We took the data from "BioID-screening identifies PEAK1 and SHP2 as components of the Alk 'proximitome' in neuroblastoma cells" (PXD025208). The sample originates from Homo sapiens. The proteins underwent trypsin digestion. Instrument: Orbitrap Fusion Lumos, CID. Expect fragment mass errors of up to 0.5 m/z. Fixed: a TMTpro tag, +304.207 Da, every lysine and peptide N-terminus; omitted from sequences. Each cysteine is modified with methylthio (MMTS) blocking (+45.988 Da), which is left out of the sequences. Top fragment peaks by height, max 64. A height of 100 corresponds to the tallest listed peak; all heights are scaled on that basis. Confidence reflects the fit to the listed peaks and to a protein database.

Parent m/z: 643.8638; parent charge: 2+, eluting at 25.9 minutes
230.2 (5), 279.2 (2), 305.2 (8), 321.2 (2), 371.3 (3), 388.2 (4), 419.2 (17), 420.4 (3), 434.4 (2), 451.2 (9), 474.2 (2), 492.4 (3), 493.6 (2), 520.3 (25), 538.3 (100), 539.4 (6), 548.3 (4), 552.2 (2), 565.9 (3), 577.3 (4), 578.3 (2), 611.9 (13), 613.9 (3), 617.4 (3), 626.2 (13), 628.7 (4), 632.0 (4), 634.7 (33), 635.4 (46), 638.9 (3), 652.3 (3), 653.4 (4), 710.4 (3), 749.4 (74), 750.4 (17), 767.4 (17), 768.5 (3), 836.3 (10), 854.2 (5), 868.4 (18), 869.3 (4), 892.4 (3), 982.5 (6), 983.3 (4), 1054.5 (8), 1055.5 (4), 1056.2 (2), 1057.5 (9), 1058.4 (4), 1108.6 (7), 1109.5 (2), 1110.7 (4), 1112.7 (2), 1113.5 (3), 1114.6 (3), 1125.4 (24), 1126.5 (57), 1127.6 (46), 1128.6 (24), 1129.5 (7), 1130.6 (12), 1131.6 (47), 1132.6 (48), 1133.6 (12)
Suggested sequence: NTGGDSK
Certainty: near certain, 99%
Molecular formula: C41[13C]14H93N11[15N]4O19; Precursor mass error: +0.6 ppm; Bonds covered: 6 of 6; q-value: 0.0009; From protein: Testis-expressed protein 2 (TEX2, Q8IWB9); Location: 255-261; Taxon: Homo sapiens; Neutral mass: 1285.713 Da; Residues the ladder does not order: none
Peak identities: 419.2 [b1] | 451.2 [y1] | 492.4 [a2] | 520.3 [b2] | 538.3 [y2] | 539.4 [y2+i] | 577.3 [b3] | 617.4 [b4-NH3] | 634.7 [p-H2O(2+)] | 653.4 [y3] | 710.4 [y4] | 749.4 [b5] | 767.4 [y5] | 768.5 [y5+i] | 836.3 [b6] | 868.4 [y6] | 869.3 [y6+i]